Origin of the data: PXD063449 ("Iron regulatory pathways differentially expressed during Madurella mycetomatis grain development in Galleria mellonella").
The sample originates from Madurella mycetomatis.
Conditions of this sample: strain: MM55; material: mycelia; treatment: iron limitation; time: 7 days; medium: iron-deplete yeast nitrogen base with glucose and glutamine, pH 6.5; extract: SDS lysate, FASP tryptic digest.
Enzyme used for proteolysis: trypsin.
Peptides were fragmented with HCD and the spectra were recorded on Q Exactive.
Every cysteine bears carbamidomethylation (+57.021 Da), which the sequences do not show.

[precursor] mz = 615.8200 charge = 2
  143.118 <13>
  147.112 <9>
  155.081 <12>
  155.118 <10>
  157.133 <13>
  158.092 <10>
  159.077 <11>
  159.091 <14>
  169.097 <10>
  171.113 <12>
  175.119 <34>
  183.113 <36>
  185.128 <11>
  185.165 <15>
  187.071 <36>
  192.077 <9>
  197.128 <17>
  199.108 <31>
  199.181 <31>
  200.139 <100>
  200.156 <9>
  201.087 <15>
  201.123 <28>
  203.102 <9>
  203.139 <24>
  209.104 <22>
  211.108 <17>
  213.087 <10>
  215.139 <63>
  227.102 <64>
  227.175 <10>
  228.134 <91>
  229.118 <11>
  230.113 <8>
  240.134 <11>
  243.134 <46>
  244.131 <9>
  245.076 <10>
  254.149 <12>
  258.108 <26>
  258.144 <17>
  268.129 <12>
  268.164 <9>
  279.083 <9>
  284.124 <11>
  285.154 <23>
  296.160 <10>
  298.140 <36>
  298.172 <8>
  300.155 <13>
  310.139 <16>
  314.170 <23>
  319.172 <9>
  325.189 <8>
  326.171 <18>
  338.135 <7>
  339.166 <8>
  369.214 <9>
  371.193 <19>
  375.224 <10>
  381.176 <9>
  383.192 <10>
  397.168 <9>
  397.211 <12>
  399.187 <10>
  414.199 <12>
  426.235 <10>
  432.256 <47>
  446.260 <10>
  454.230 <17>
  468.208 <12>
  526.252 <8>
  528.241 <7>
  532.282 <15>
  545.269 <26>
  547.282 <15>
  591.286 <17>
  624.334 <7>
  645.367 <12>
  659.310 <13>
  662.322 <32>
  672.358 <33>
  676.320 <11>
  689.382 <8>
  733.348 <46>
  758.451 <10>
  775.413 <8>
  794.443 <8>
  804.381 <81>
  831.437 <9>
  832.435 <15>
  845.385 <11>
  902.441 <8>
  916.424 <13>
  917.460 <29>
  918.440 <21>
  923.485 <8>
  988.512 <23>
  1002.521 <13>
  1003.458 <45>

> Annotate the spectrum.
{"175.12": "y1", "432.26": "y4", "547.28": "y5", "676.32": "y6", "733.35": "y7", "804.38": "y8", "917.46": "y9", "988.51": "y10", "243.13": "b2", "314.17": "b3", "158.09": "y1-NH3", "296.16": "b3-H2O", "215.14": "a2", "240.13": "internal GSL-H2O", "258.11": "internal AGE", "258.14": "internal GSL", "371.19": "internal IAGE"}

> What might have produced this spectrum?
ELAIAGEDGSLR, 99%